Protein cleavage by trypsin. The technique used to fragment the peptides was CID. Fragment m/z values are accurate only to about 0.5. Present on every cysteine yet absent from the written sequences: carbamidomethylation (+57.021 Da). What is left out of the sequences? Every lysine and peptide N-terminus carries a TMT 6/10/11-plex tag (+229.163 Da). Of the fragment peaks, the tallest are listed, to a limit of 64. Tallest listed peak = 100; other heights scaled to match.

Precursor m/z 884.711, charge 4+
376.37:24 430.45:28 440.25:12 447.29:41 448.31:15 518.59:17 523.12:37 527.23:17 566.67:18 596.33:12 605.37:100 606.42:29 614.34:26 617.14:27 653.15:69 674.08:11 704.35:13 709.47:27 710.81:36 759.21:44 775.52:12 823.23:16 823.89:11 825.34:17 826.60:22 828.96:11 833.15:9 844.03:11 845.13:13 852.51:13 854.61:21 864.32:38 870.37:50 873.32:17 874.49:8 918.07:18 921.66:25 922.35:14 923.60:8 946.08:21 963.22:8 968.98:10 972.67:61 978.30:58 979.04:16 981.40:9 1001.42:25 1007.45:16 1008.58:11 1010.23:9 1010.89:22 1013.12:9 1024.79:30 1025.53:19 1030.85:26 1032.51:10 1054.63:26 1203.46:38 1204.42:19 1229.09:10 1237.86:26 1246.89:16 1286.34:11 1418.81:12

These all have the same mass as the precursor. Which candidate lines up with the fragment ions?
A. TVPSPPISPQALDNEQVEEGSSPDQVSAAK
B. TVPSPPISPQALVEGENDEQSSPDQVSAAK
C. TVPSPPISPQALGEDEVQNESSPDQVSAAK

(B)
Matched b and y ions per candidate: 12 for A, 16 for B and 14 for C.

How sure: 0.99
Peak identities:
y1 +K: 376.37
y2 +A: 447.29
y3 +A: 518.59
y4 +S: 605.37
y5 +V: 704.35
y8 2+ +PDQ: 523.12
y11 2+ +QSS: 674.08
y16 2+: 946.08
y17 2+ +E: 1010.89
b3 +TVP: 527.23
b4 +S: 614.34
b7 +PPI: 921.66
b11 2+: 653.15
b13 2+ +LV: 759.21
b21 2+: 1203.46
b22 2+ +S: 1246.89
b4-H2O: 596.33
b22-H2O 2+: 1237.86
b23-H2O 2+: 1286.34
y2 isotope: 448.31
y4 isotope: 606.42